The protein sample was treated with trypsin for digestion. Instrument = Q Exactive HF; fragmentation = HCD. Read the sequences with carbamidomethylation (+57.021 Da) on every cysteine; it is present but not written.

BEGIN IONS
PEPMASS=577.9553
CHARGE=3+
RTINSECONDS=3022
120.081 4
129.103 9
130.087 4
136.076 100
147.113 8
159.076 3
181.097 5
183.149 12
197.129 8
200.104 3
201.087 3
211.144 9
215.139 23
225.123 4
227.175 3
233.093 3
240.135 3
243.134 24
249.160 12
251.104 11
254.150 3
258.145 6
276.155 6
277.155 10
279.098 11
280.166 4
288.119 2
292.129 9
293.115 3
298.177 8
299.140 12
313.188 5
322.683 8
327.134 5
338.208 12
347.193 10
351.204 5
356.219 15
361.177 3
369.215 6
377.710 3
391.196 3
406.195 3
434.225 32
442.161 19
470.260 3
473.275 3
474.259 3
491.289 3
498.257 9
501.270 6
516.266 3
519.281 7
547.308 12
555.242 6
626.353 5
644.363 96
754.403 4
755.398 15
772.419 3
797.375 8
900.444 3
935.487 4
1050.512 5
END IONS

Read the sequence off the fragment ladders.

The neutral mass calculated from the precursor m/z 577.9553 and charge 3+ is 1730.844 Da.

Take water plus a proton (19.018) as the start and read the y series from the C-terminus:
y1 147.113: +128.095 = K
y2 276.155: +129.042 = E
y3 347.193: +71.038 = A
y4 434.225: +87.032 = S
y5 547.308: +113.083 = L/I
y6 644.363: +97.055 = P
y7 772.419: +128.056 = Q
y8 935.487: +163.068 = Y
y9 1050.512: +115.025 = D
Step from the final y ion to the whole peptide (MH+): 681.34 = residues not identified by this step

We read the b series from the N-terminus, starting from a proton (1.007):
b2 243.134: +242.127 = possibly E + L/I, or K + N (order not shown)
b3 356.219: +113.085 = L/I
b4 519.281: +163.062 = Y
b6 797.375: +278.094 = possibly D + Y, or F + M, or M + M(+15.99) (order not shown)

The complement of y 1050.512 lies 163.07 from b 519.281: Y

Together the steps give [242.127 Da]LYYDYQPLSAEK, with each open stretch written as its mass. I and L are not distinguished.

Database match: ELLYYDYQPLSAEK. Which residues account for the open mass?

EL weighs 242.127, for the gap of 242.127.
Whole peptide: calculated 1730.840 Da, measured 1730.844.

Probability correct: 99%
Annotation: y1-H2O = 129.103 | y1-NH3 = 130.087 | immonium Y = 136.076 | y1 = 147.113 | internal SA = 159.076 | internal PL-CO = 183.149 | internal AE = 201.087 | internal PL = 211.144 | a2 = 215.139 | b2-H2O = 225.123 | internal LL = 227.175 | b2 = 243.134 | internal LY-CO = 249.160 | internal YD-CO = 251.104 | y2-H2O = 258.145 | y2 = 276.155 | internal LY = 277.155 | internal YD = 279.098 | internal PLS-H2O = 280.166 | internal SAE = 288.119 | internal YQ = 292.129 | internal PLS = 298.177 | internal YY-CO = 299.140 | y6^2 = 322.683 | internal YY = 327.134 | b3-H2O = 338.208 | y3 = 347.193 | b3 = 356.219 | internal PLSA = 369.215 | y7-H2O^2 = 377.710 | y4 = 434.225 | internal YYD = 442.161 | a4 = 491.289 | internal PLSAE = 498.257 | b4-H2O = 501.270 | b4 = 519.281 | y5 = 547.308 | internal LYYD = 555.242 | y6-H2O = 626.353 | y6 = 644.363 | y7-H2O = 754.403 | y7-NH3 = 755.398 | y7 = 772.419 | b6 = 797.375 | y8 = 935.487 | y9 = 1050.512